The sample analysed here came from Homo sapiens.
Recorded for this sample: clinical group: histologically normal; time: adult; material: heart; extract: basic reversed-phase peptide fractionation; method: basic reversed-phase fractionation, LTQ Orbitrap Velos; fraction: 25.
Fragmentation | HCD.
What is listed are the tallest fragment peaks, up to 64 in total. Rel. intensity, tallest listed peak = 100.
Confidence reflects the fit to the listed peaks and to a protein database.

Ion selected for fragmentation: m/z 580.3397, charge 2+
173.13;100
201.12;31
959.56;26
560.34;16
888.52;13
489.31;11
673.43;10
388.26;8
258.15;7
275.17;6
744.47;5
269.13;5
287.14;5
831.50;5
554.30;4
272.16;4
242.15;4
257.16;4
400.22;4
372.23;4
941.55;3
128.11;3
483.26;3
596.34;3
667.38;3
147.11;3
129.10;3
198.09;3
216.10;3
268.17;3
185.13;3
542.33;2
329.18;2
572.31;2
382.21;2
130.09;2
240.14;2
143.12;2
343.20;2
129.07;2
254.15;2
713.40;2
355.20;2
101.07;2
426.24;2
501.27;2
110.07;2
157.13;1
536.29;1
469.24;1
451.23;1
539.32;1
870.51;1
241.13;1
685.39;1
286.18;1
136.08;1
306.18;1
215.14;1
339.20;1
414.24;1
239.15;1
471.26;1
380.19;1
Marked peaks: 147.11 y1 +K, 275.17 y2 +Q, 388.26 y3 +L, 489.31 y4 +T, 560.34 y5 +A, 673.43 y6 +I, 744.47 y7 +A, 831.50 y8 +S, 888.52 y9 +G, 959.56 y10 +A, 201.12 b2 +SI, 272.16 b3 +A, 329.18 b4 +G, 129.10 y1-H2O, 130.09 y1-NH3, 257.16 y2-H2O, 258.15 y2-NH3, 542.33 y5-H2O, 870.51 y9-H2O, 941.55 y10-H2O, 254.15 b3-H2O, 469.24 b6-H2O, 173.13 a2, 129.07 int. AG, 157.13 int. IA-CO, 185.13 int. IA, 198.09 int. AGS-H2O, 215.14 int. TL, 216.10 int. AGS, 242.15 int. LQ, 268.17 int. IAT-H2O, 286.18 int. IAT, 287.14 int. AGSA, 343.20 int. TLQ, 414.24 int. ATLQ, 101.07 imm. Q
Best hit: SIAGSAIATLQK
Posterior probability: 99%
Close rivals: none close
Modified residues: none | Molecular formula: C50H90N14O17 | Precursor error: +3.5 ppm | Organism: Homo sapiens | Measured neutral mass: 1158.665 Da | Residues whose order the peaks leave open: S1-I2